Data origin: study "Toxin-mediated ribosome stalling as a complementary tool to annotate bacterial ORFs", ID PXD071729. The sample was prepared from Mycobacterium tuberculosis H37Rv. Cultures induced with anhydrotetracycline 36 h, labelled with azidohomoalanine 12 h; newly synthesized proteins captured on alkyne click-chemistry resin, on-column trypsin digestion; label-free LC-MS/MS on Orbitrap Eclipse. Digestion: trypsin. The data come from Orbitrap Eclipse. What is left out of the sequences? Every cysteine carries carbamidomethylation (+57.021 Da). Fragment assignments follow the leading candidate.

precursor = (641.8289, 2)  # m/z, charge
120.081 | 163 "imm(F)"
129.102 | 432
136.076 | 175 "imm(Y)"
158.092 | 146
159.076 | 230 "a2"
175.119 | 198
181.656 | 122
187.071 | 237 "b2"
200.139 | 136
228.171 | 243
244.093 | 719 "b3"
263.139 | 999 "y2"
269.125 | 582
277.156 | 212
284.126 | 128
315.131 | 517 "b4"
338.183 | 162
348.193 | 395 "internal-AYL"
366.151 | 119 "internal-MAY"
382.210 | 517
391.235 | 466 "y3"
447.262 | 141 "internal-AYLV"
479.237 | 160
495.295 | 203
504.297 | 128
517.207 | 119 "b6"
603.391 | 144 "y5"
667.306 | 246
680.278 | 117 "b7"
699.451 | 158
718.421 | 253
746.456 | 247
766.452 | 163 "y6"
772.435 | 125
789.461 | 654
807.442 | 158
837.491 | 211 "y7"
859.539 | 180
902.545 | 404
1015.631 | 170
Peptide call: DAGAMAYLVKPF
Conf.: 0.99
Formula: C60H91N13O16S; Share of listed intensity explained: 45%; Bonds covered: 8 of 11; From protein: Transcriptional regulatory protein PdtaR (pdtaR, P9WGM3); Residues: 105-116; Taxon: Mycobacterium tuberculosis; Specificity: one end was not made by the enzyme; Order not fixed by the main ion series: D1-A2, L8-V9, P11-F12